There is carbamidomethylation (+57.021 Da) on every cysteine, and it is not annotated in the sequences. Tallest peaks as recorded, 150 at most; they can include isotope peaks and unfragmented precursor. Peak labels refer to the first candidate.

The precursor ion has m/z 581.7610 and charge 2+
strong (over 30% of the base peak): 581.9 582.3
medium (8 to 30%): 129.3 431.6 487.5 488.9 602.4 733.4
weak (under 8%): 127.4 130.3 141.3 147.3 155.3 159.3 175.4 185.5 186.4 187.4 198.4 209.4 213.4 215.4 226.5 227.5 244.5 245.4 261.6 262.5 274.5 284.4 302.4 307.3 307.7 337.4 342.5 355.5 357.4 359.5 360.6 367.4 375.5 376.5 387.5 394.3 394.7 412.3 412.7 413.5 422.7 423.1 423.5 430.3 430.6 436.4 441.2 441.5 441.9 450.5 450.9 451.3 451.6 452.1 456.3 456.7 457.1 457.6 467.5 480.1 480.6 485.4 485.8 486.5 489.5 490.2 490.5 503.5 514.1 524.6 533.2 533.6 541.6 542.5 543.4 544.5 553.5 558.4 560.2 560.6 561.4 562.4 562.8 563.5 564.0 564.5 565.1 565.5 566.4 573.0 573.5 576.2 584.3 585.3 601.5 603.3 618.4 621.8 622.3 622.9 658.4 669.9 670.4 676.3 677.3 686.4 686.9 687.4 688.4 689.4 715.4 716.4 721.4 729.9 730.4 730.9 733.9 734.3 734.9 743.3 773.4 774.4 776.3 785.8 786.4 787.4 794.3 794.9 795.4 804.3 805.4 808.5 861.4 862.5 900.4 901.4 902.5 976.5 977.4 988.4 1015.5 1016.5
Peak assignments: 359.5 y3; 487.5 y5; 244.5 y5 2+; 602.4 y6; 861.4 y8; 431.6 y8 2+; 976.5 y9; 488.9 y9 2+; 187.4 b2; 561.4 b5; 676.3 b6; 804.3 b8; 901.4 b9; 543.4 b5-H2O; 786.4 b8-H2O; 159.3 a2; 733.4 y7 or b7; 573.0 precursor-H2O 2+; 360.6 y3 isotope; 562.4 b5 isotope; 603.3 y6 isotope; 677.3 b6 isotope; 787.4 b8-H2O isotope; 805.4 b8 isotope; 862.5 y8 isotope; 902.5 b9 isotope; 977.4 y9 isotope
Best hit: GEDKMDGAPSR, 99%
Modifications: none | Elemental formula: C45H75N15O19S | Calculated monoisotopic mass: 1161.5084 Da | Share of listed intensity explained: 36% | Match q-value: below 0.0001

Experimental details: The sample under study is from Homo sapiens. Digested with trypsin. The instrument in this experiment was Orbitrap Fusion Lumos; ions were fragmented by HCD. Fragment m/z values are accurate only to about 0.5.